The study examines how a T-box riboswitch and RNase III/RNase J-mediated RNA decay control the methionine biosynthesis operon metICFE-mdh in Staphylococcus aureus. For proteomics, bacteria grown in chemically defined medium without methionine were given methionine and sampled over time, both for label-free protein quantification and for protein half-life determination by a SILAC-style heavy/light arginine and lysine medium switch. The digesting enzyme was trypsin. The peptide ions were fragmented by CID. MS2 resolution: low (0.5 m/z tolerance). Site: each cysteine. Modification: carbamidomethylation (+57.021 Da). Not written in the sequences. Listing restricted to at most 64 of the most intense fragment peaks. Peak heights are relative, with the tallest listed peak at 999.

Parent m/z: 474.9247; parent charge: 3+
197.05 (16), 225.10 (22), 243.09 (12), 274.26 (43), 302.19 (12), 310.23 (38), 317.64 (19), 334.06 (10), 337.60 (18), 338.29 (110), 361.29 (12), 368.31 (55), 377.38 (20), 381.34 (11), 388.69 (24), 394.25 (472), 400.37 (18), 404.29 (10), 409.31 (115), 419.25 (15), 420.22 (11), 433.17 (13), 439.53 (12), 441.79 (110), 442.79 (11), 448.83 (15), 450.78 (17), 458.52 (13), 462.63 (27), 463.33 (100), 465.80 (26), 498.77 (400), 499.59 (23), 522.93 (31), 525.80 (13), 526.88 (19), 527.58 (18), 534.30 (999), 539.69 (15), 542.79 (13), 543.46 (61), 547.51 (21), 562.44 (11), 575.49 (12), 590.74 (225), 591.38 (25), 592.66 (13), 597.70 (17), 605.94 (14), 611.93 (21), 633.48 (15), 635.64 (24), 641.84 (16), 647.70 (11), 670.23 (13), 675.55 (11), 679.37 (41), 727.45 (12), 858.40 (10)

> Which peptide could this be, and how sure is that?
ELLANFGMPFRK (almost certain, 99%)

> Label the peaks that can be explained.
b2-H2O: 225.10
y4++: 274.26
b3-H2O: 338.29
y6++: 368.31
y10+++: 394.25
b4-H2O: 409.31
y7++: 441.79
y8++: 498.77
y9++: 534.30
y4: 547.51
y10++: 590.74